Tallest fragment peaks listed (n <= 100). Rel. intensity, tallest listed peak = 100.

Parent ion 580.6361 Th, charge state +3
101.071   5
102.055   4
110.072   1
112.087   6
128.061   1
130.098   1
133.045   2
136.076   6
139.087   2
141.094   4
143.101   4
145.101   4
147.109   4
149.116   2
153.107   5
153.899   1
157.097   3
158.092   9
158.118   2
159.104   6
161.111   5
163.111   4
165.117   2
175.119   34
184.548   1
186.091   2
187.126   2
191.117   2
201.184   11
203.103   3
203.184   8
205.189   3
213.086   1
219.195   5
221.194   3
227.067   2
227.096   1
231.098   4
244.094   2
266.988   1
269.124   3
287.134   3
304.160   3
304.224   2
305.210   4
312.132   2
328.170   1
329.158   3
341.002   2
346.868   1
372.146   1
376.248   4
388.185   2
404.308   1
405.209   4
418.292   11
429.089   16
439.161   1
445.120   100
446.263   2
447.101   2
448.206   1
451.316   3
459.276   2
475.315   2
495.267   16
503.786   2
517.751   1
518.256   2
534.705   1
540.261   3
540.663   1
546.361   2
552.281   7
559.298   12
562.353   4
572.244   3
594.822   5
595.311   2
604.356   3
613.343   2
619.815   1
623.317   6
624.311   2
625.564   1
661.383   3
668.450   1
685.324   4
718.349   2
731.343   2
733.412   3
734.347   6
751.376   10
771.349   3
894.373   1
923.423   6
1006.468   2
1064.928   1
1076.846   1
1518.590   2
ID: (+304.21)-IQDRGDQAFTER (99%)
Mods: an iTRAQ 8-plex tag on the N-terminus | Chemical formula: C66[13C]7H118N23[15N]O25 | Precursor error: -2.3 ppm | Share of listed intensity explained: 36% | Cleavages seen: 10 of 11 | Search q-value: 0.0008 | Precursor neutral mass: 1738.886 Da | Order not fixed by the main ion series: G5-D6
Annotated peaks: 101.071 is immonium Q | 102.055 is immonium E | 112.087 is immonium R-NH3 | 158.092 is y1-NH3 | 175.119 is y1 | 203.103 is y3²⁺ | 287.134 is y2-NH3 | 304.160 is y2 | 305.210 is cleaved tag | 329.158 is internal-DRG | 372.146 is internal-GDQA | 388.185 is y3-NH3 | 405.209 is y3 | 418.292 is b1 | 495.267 is b6²⁺ | 540.261 is y9²⁺ | 546.361 is b2 | 552.281 is y4 | 559.298 is b7²⁺ | 594.822 is b8²⁺ | 623.317 is y5 | 624.311 is y5 isotope | 661.383 is b3 | 734.347 is y6-NH3 | 751.376 is y6 | 923.423 is y8

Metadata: The sample material stems from Rattus rattus. Recorded for this sample: material: INS-1E insulinoma cells; strain: INS-1E. Protease used: trypsin. Note that the data were acquired on LTQ Orbitrap Velos with HCD fragmentation.